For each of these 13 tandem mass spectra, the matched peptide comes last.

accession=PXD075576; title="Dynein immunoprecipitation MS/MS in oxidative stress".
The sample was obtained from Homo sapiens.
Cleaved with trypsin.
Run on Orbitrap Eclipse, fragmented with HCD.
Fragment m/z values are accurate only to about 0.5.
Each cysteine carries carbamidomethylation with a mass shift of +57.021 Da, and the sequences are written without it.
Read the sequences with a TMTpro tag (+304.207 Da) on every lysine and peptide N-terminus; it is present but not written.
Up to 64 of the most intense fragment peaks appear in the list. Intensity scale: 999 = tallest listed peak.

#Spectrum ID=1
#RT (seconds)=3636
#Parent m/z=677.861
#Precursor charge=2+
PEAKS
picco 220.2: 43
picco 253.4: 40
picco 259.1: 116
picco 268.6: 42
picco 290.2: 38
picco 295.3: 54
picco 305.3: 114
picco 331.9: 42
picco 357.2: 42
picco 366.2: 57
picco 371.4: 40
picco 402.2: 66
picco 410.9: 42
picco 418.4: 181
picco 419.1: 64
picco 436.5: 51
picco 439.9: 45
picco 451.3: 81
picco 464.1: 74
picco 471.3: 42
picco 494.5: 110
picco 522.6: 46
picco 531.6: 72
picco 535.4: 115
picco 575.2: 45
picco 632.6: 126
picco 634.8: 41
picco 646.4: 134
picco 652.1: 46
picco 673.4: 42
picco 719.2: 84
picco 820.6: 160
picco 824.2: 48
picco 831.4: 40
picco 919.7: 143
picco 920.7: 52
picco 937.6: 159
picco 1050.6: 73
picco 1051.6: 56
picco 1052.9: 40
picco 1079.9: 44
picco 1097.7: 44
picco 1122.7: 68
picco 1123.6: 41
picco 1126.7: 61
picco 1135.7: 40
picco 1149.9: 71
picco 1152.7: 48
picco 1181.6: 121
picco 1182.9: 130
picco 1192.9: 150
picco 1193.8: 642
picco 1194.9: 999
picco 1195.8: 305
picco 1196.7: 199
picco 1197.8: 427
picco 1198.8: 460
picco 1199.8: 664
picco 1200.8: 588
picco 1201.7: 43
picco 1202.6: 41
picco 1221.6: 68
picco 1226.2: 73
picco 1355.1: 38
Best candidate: LLCEVCTR (prob. 0.90)
Peak identities: [(535.4, "y4"), (937.6, "y7"), (418.4, "b1"), (531.6, "b2"), (820.6, "b4"), (919.7, "b5"), (646.4, "y5-H2O"), (1152.7, "a7"), (259.1, "y4-H2O++ or y2-NH3"), (920.7, "b5 isotope")]

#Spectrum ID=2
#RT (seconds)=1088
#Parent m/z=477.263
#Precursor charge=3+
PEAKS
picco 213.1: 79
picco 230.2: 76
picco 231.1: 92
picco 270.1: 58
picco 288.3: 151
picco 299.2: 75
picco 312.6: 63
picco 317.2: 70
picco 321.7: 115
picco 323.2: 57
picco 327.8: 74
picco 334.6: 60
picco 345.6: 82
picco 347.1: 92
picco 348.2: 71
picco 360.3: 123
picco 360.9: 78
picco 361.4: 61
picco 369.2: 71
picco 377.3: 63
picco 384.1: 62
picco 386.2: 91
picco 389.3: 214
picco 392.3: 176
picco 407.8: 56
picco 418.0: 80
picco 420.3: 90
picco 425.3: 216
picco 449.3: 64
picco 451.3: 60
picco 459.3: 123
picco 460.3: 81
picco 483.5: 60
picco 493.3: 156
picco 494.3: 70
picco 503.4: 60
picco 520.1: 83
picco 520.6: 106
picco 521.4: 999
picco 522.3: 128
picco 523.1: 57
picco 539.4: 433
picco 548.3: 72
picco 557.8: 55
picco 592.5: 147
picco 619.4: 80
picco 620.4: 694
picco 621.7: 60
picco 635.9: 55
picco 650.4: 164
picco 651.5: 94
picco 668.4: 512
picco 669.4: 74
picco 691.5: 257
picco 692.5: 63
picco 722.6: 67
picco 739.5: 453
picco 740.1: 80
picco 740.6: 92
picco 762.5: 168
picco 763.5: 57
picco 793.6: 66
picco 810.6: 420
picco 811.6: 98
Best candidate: SEVAAENHLR (prob. 0.99)
Peak identities: [(288.3, "y2"), (425.3, "y3"), (539.4, "y4"), (668.4, "y5"), (739.5, "y6"), (810.6, "y7"), (520.1, "y9++"), (347.1, "y9+++"), (392.3, "b1"), (521.4, "b2"), (620.4, "b3"), (691.5, "b4"), (762.5, "b5"), (650.4, "y5-H2O"), (493.3, "a2"), (592.5, "a3"), (522.3, "b2 isotope"), (669.4, "y5 isotope"), (692.5, "b4 isotope"), (763.5, "b5 isotope"), (811.6, "y7 isotope")]

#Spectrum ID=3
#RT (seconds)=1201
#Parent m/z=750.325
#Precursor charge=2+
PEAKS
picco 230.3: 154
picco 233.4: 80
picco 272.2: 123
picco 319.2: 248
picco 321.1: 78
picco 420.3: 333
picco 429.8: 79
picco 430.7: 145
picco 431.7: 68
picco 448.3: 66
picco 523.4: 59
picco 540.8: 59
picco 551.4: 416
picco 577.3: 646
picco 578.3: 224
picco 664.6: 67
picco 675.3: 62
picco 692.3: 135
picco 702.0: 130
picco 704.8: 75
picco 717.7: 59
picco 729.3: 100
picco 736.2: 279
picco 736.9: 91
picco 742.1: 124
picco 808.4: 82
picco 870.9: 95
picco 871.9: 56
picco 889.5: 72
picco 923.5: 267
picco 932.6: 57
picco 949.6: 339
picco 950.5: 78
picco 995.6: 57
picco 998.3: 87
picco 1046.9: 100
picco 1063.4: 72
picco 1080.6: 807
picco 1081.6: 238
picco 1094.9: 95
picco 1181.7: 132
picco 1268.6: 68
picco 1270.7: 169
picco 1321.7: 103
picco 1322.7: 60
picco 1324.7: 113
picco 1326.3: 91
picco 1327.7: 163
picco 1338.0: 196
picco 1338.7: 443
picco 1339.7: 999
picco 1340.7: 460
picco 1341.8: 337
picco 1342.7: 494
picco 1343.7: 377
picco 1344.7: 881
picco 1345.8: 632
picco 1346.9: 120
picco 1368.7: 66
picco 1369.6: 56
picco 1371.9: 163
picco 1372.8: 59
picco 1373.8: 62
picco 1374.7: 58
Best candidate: DMPCDEESGR (prob. 0.99)
Peak identities: [(319.2, "y3"), (448.3, "y4"), (577.3, "y5"), (692.3, "y6"), (949.6, "y8"), (1080.6, "y9"), (540.8, "y9++"), (420.3, "b1"), (551.4, "b2"), (808.4, "b4"), (923.5, "b5"), (1181.7, "b7"), (1268.6, "b8"), (675.3, "y6-NH3"), (932.6, "y8-NH3"), (1063.4, "y9-NH3"), (523.4, "a2"), (578.3, "y5 isotope"), (950.5, "y8 isotope"), (1081.6, "y9 isotope")]

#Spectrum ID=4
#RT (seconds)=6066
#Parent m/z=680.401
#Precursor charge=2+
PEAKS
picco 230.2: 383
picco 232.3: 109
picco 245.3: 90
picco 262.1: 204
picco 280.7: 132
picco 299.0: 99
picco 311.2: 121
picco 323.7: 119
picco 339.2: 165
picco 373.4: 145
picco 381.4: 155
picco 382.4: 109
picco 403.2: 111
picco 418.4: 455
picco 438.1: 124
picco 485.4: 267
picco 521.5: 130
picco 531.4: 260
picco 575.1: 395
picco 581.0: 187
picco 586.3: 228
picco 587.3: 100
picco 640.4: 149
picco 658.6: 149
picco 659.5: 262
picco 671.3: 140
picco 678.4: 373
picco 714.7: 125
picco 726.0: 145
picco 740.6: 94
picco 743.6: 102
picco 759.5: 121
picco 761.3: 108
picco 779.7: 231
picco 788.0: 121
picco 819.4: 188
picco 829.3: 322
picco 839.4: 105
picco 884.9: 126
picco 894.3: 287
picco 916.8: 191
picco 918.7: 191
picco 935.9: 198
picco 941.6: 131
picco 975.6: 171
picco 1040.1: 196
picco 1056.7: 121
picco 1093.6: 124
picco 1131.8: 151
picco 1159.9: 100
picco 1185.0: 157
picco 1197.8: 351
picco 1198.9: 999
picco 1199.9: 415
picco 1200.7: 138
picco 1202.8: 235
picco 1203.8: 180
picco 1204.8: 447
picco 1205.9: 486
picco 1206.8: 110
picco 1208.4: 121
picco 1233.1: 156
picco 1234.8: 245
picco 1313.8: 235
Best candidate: LIFTVGYSR (prob. 0.98)
Peak identities: [(262.1, "y2"), (829.3, "y7"), (418.4, "b1"), (531.4, "b2"), (678.4, "b3"), (779.7, "b4"), (761.3, "b4-H2O"), (671.3, "prec-H2O++")]

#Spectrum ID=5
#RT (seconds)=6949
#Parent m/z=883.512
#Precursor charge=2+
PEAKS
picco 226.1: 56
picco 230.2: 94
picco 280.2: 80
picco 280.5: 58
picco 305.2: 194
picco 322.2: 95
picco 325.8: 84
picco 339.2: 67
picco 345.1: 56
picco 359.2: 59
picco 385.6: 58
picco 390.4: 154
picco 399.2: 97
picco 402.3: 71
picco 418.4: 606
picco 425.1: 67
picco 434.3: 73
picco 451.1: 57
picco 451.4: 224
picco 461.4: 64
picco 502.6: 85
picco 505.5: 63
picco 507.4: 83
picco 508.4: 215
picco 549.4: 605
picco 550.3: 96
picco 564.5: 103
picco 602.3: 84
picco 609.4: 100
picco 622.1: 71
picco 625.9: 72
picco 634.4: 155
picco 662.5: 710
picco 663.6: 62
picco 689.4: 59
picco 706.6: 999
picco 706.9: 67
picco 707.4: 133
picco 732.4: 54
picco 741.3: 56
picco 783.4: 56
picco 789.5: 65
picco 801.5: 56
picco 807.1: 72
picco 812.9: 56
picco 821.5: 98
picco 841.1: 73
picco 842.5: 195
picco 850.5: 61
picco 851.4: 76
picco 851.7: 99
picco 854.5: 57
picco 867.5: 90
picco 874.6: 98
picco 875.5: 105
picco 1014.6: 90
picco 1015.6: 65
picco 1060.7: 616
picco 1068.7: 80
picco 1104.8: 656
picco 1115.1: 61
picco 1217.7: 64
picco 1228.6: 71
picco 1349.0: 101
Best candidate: IMLPWDPTGK (prob. 0.99)
Peak identities: [(451.4, "y1"), (508.4, "y2"), (706.6, "y4"), (821.5, "y5"), (1104.8, "y7"), (1217.7, "y8"), (1349.0, "y9"), (418.4, "b1"), (549.4, "b2"), (662.5, "b3"), (1060.7, "b6"), (402.3, "y5-H2O++"), (390.4, "a1"), (634.4, "a3"), (609.4, "y3 or y8++"), (874.6, "prec-H2O++"), (550.3, "b2 isotope"), (663.6, "b3 isotope")]

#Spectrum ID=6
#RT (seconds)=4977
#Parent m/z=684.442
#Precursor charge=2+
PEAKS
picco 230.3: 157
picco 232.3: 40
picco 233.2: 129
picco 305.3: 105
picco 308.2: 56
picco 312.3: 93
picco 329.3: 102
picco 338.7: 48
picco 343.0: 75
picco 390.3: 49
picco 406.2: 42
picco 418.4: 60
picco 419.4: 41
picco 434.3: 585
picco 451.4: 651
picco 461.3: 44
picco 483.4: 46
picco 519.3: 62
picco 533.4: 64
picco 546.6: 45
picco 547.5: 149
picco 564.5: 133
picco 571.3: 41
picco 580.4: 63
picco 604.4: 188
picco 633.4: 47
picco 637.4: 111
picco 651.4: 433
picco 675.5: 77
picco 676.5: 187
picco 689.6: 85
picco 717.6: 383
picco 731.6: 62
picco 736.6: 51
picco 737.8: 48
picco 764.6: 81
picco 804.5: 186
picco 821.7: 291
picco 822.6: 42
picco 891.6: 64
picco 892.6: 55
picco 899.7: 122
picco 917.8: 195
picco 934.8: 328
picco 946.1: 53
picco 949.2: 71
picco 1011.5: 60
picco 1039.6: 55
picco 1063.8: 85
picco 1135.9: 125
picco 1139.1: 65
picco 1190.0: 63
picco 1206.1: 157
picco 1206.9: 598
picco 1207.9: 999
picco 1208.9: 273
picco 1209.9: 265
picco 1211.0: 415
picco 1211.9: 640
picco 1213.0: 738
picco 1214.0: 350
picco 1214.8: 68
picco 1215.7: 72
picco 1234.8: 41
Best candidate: ELGISIK (prob. 0.95); ELGISLK (prob. 0.05)
Peak identities, assuming the first: [(451.4, "y1"), (564.5, "y2"), (651.4, "y3"), (764.6, "y4"), (821.7, "y5"), (934.8, "y6"), (434.3, "b1"), (547.5, "b2"), (604.4, "b3"), (717.6, "b4"), (804.5, "b5"), (899.7, "b6-H2O"), (689.6, "a4"), (917.8, "b6 or y6-NH3"), (822.6, "y5 isotope")]

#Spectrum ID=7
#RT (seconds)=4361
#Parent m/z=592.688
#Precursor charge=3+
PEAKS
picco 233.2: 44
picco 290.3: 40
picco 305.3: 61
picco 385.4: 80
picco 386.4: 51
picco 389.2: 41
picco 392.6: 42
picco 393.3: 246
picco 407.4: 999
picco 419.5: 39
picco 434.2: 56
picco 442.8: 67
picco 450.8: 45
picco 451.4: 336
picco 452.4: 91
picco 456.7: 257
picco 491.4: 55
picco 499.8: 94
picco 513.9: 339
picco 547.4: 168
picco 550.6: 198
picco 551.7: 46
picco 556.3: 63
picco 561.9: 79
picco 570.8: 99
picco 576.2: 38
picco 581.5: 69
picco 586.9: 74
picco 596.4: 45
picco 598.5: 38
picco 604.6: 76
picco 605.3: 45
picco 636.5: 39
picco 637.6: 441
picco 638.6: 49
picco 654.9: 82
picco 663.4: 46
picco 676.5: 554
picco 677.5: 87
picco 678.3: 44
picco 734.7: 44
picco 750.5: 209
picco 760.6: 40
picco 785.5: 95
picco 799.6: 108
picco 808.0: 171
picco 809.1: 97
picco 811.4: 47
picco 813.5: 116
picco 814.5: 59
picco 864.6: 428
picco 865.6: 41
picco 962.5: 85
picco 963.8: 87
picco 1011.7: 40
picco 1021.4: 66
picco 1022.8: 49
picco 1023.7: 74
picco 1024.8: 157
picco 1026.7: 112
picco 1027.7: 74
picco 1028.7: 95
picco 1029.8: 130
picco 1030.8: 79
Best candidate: ELEHVNLSVK (prob. 0.99)
Peak identities: [(451.4, "y1"), (550.6, "y2"), (637.6, "y3"), (750.5, "y4"), (864.6, "y5"), (963.8, "y6"), (547.4, "b2"), (676.5, "b3"), (813.5, "b4"), (407.4, "b4++"), (456.7, "b5++"), (1026.7, "b6"), (513.9, "b6++"), (570.8, "b7++"), (452.4, "y1 isotope"), (551.7, "y2 isotope"), (638.6, "y3 isotope"), (677.5, "b3 isotope"), (814.5, "b4 isotope"), (865.6, "y5 isotope"), (1027.7, "b6 isotope")]

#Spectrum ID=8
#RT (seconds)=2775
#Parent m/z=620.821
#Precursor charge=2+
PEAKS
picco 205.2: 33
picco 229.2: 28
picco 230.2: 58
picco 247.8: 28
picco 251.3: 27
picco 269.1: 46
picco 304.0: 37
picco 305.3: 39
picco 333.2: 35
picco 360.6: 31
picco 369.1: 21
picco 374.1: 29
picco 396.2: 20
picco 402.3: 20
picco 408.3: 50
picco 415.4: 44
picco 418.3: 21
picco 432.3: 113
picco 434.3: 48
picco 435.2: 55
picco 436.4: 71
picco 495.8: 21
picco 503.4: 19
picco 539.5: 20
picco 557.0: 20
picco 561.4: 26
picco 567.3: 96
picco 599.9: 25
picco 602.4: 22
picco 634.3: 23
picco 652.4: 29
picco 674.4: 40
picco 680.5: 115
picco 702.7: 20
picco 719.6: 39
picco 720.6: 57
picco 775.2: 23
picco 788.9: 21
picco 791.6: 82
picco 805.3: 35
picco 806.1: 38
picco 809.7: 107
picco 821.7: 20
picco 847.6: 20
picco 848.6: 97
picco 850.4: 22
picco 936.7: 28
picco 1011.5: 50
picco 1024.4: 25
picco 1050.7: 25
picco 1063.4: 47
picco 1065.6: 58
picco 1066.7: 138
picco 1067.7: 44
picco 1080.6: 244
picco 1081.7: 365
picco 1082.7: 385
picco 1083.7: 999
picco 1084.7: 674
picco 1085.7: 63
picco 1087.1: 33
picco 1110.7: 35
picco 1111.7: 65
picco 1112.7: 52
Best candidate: MMLEQER (prob. 0.90)
Peak identities: [(432.3, "y3"), (561.4, "y4"), (674.4, "y5"), (436.4, "b1"), (567.3, "b2"), (680.5, "b3"), (1066.7, "b6"), (415.4, "y3-NH3"), (791.6, "b4-H2O"), (539.5, "a2"), (652.4, "a3"), (1067.7, "b6 isotope")]

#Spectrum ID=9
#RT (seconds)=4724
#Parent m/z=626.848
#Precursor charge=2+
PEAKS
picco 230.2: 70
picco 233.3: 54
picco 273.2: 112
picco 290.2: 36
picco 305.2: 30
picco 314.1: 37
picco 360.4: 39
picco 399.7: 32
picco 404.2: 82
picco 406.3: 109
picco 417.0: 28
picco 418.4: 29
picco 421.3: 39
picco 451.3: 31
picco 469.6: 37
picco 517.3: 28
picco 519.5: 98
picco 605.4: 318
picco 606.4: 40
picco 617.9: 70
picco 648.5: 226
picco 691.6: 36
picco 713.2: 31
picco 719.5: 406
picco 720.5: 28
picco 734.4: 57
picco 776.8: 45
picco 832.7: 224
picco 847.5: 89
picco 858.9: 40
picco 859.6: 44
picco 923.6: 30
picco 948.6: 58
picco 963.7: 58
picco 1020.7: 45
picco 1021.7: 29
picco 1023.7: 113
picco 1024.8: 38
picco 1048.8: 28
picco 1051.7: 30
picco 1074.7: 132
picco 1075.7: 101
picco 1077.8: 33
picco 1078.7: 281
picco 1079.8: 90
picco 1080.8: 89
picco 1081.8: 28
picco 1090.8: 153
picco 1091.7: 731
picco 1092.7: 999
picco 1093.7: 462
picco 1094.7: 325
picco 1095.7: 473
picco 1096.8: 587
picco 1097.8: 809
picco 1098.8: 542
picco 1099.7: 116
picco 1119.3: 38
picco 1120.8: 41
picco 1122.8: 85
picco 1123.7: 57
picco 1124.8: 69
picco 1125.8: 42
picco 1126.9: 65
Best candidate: TIEALMDR (prob. 0.99)
Peak identities: [(290.2, "y2"), (421.3, "y3"), (605.4, "y5"), (734.4, "y6"), (847.5, "y7"), (406.3, "b1"), (519.5, "b2"), (648.5, "b3"), (719.5, "b4"), (832.7, "b5"), (963.7, "b6"), (1078.7, "b7"), (273.2, "y2-NH3"), (404.2, "y3-NH3"), (517.3, "y4-NH3"), (617.9, "prec-H2O++"), (606.4, "y5 isotope"), (720.5, "b4 isotope"), (1079.8, "b7 isotope")]

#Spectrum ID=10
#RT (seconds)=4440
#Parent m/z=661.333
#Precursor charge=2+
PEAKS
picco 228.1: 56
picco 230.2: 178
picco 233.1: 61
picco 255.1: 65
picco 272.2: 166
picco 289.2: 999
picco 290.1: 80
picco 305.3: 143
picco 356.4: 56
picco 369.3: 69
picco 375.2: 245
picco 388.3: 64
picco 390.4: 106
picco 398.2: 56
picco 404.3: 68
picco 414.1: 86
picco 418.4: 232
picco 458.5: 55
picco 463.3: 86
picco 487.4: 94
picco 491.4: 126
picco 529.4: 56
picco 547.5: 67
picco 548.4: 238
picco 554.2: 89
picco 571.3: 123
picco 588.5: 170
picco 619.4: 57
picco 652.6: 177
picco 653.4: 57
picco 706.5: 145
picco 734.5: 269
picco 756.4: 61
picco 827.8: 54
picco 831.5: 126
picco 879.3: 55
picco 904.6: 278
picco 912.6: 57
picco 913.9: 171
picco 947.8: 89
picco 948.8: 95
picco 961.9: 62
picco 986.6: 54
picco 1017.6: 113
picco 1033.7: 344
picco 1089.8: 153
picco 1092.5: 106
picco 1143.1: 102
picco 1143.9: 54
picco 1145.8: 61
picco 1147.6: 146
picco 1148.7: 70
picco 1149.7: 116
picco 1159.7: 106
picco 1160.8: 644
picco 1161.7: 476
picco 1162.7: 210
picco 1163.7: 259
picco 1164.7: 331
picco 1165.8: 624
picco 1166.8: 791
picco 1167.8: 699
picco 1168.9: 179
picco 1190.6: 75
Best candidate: WGWPSDNR (prob. 0.99)
Peak identities: [(289.2, "y2"), (404.3, "y3"), (588.5, "y5"), (491.4, "b1"), (548.4, "b2"), (734.5, "b3"), (1033.7, "b6"), (1147.6, "b7"), (272.2, "y2-NH3"), (571.3, "y5-NH3"), (756.4, "y6-H2O"), (463.3, "a1"), (706.5, "a3"), (831.5, "y7 or b4"), (652.6, "prec-H2O++"), (1148.7, "b7 isotope")]

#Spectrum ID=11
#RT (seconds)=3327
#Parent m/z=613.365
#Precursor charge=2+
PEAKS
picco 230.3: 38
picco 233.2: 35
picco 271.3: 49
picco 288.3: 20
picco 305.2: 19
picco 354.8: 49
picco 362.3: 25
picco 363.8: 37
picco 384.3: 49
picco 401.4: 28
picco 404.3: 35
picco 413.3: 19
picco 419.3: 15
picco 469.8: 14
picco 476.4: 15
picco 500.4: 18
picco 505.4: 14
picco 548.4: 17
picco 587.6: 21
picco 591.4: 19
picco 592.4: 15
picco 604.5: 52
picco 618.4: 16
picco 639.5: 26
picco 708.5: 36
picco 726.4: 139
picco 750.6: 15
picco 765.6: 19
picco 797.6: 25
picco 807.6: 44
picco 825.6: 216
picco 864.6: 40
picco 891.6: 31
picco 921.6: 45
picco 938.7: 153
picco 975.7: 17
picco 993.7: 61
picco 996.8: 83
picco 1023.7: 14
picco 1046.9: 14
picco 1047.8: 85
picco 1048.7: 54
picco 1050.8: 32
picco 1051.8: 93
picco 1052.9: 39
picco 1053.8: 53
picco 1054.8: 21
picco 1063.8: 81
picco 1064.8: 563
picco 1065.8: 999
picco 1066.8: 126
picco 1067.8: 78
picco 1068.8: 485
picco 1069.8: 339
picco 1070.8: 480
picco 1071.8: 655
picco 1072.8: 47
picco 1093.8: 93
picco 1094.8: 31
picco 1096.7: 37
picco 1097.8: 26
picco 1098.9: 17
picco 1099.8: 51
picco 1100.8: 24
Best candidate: GGGYSVLIR (prob. 0.90)
Peak identities: [(288.3, "y2"), (587.6, "y5"), (864.6, "y8"), (362.3, "b1"), (639.5, "b4"), (726.4, "b5"), (825.6, "b6"), (938.7, "b7"), (1051.8, "b8"), (271.3, "y2-NH3"), (384.3, "y3-NH3"), (708.5, "b5-H2O"), (797.6, "a6"), (604.5, "prec-H2O++"), (1052.9, "b8 isotope")]

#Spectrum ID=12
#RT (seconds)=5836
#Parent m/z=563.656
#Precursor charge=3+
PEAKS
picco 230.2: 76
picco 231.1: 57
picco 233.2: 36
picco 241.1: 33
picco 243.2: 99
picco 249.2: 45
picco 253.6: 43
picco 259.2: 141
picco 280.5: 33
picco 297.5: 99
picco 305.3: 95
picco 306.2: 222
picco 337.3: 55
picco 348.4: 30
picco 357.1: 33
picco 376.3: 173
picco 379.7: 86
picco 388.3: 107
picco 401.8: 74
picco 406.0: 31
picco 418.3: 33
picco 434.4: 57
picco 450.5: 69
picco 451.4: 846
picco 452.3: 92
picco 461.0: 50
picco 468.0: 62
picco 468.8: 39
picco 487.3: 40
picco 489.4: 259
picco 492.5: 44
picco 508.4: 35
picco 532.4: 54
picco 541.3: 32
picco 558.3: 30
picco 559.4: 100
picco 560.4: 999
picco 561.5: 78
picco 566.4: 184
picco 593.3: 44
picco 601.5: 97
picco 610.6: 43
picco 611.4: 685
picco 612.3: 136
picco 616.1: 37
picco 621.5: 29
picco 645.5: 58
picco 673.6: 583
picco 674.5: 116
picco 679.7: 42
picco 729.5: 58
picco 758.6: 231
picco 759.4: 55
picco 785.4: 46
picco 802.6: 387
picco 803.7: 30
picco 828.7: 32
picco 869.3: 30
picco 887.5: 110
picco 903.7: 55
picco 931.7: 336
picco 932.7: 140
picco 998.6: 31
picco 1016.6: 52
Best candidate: ALAIEEFCK (prob. 0.99)
Peak identities: [(451.4, "y1"), (611.4, "y2"), (306.2, "y2++"), (758.6, "y3"), (887.5, "y4"), (1016.6, "y5"), (376.3, "b1"), (489.4, "b2"), (560.4, "b3"), (673.6, "b4"), (337.3, "b4++"), (802.6, "b5"), (401.8, "b5++"), (931.7, "b6"), (434.4, "y1-NH3"), (998.6, "y5-H2O"), (348.4, "a1"), (532.4, "a3"), (452.3, "y1 isotope"), (561.5, "b3 isotope"), (612.3, "y2 isotope"), (674.5, "b4 isotope"), (759.4, "y3 isotope"), (803.7, "b5 isotope"), (932.7, "b6 isotope")]

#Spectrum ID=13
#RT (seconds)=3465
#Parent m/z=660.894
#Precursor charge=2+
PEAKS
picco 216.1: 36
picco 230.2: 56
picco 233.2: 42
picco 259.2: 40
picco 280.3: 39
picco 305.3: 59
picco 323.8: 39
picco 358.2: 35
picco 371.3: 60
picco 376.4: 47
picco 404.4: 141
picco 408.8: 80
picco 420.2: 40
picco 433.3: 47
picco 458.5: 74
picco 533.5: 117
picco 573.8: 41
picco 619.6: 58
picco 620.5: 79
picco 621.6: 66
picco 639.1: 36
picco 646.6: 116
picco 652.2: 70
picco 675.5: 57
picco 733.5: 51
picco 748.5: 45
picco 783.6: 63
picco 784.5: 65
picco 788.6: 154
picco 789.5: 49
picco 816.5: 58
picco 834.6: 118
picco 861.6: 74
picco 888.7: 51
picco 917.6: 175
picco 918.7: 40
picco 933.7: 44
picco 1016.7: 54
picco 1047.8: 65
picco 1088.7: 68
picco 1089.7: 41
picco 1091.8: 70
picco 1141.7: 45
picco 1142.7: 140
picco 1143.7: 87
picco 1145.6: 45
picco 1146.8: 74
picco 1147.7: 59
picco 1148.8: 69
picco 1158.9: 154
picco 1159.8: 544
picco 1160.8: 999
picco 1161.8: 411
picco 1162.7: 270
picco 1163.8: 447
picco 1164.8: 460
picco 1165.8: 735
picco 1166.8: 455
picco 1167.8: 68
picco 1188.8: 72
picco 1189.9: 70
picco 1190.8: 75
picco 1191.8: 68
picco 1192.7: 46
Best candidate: VELSTVNVR (prob. 0.90)
Peak identities: [(675.5, "y6"), (788.6, "y7"), (917.6, "y8"), (404.4, "b1"), (533.5, "b2"), (646.6, "b3"), (733.5, "b4"), (834.6, "b5"), (933.7, "b6"), (1047.8, "b7"), (1146.8, "b8"), (371.3, "y3-NH3"), (816.5, "b5-H2O"), (376.4, "a1"), (789.5, "y7 isotope"), (918.7, "y8 isotope"), (1147.7, "b8 isotope")]